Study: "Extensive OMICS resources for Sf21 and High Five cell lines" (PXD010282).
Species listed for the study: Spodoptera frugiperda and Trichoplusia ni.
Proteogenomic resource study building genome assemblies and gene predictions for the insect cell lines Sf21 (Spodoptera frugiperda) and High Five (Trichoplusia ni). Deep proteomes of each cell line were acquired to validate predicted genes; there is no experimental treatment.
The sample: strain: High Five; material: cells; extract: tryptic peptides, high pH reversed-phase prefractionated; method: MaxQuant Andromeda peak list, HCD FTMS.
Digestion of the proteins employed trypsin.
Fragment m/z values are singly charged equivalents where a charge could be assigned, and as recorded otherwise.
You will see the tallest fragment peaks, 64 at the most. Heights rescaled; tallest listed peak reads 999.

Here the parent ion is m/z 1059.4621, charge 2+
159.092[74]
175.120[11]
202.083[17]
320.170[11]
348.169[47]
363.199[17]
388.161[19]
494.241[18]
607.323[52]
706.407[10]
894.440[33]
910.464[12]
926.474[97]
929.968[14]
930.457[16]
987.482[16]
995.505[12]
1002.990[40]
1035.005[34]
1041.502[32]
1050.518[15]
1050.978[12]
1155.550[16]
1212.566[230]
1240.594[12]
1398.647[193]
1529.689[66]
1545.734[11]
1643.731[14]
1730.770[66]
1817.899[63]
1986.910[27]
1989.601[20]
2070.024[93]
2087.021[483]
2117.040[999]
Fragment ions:
- imm(W), 159.09
- y1, 175.12
- b2, 202.08
- y3, 363.20
- b3, 388.16
- y4, 494.24
- y5, 607.32
- y8, 926.47
- y9, 1041.50
- y10, 1155.55
- y11, 1212.57
- y12, 1398.65
- y13, 1529.69
- y14, 1643.73
- y15, 1730.77
Rank 1: NSWSNMWGNDGYVLMSTR [very strong]
Modifications: none
Chemical formula: C91H132N26O29S2
Error: +0.1 ppm
Share of listed intensity explained: 32%
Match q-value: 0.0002
Taxon: Trichoplusia ni
Precursor neutral mass: 2116.910 Da